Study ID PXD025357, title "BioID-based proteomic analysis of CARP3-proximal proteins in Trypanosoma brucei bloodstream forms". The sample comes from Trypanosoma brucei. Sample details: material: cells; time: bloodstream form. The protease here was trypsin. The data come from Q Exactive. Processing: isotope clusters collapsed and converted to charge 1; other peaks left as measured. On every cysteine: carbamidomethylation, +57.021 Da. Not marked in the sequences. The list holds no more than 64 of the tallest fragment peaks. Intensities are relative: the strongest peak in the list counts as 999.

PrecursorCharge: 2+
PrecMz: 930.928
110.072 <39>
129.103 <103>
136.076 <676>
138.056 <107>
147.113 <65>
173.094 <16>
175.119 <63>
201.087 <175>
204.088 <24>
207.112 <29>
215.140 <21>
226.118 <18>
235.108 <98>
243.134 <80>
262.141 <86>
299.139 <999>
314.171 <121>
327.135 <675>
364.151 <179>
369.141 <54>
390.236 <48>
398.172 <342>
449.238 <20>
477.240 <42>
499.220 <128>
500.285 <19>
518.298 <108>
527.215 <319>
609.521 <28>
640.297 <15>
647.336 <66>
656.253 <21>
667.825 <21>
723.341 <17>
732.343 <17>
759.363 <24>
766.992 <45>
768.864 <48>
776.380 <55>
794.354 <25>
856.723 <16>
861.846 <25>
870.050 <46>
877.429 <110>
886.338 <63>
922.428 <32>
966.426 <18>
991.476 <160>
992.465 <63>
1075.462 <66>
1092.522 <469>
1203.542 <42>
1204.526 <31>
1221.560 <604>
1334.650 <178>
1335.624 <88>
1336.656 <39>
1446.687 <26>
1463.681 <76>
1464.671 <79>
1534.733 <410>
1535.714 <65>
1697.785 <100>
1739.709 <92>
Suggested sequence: YYAEIETNTEEQKDK - 99%
Intensity explained: 85%
Backbone bonds with an ion: 14 of 14
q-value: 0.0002
Protein: 14-3-3-like protein, putative (Tb11.02.4700, Q384Y3)
Organism: Trypanosoma brucei
Neutral mass: 1859.841 Da
Annotated peaks:
mz,ion
129.103,y1-H2O
136.076,imm(Y)
147.113,y1
173.094,internal AE-CO
201.087,internal AE
207.112,internal YA-CO
215.140,internal EI-CO
235.108,internal YA
243.134,internal EI
262.141,y2
299.139,a2
314.171,internal AEI
327.135,b2
364.151,internal YAE
390.236,y3
398.172,b3
499.220,a4
500.285,y4-H2O
518.298,y4
527.215,b4
640.297,b5
647.336,y5
667.825,y11++
723.341,y12-H2O++
732.343,y12++
759.363,y6-NH3
776.380,y6
877.429,y7
922.428,precursor-NH3++
966.426,b8-H2O
991.476,y8
1092.522,y9
1203.542,y10-H2O
1204.526,y10-NH3
1221.560,y10
1334.650,y11
1463.681,y12
1534.733,y13
1697.785,y14